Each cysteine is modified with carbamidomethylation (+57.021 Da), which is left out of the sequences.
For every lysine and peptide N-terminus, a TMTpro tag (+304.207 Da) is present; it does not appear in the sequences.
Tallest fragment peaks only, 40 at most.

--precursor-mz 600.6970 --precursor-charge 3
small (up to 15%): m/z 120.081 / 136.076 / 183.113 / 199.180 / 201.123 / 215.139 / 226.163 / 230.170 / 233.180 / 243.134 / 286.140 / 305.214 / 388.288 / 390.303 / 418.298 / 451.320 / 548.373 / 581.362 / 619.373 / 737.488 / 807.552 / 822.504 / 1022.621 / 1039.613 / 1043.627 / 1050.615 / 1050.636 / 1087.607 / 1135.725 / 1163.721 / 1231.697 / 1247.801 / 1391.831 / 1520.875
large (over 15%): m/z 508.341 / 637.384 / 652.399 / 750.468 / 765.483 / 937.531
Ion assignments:
- y1 +K, 451.320
- y1^2+, 226.163
- y2 +G, 508.341
- y3 +E, 637.384
- y4 +L, 750.468
- b1 +I, 418.298
- b2 +Y, 581.362
- b3 +A, 652.399
- b4 +I, 765.483
- b5 +G, 822.504
- b6 +D, 937.531
- b7 +I, 1050.615
- y3-H2O, 619.373
- a1, 390.303
- a4, 737.488
- a7, 1022.621
- internal-LE-CO, 215.139
- internal-LE, 243.134
- internal-IGD, 286.140
- Y immonium, 136.076
- tag ion, 305.214
Ranking: {"IYAIGDILEGK": 0.99}
Chemical formula: C71[13C]14H140N14[15N]4O23
Precursor mass error: +0.1 ppm
Share of listed intensity explained: 83%
Bond coverage: 10 of 10
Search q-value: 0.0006
Source protein: Thioredoxin reductase 1, cytoplasmic (Txnrd1, O89049)
Protein positions: 329-339
Measured neutral mass: 1799.069 Da
Order taken from the database: none

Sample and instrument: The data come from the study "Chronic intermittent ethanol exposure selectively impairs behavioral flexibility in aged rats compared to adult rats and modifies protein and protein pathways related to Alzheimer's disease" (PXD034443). Source organism: Rattus norvegicus. Recorded for this sample: material: hippocampus; time: aged (70 weeks old at start); tmt mix: ethanol gavage and water gavage rats; fraction: 11. The protein sample was treated with trypsin for digestion. The instrument used was Q Exactive HF.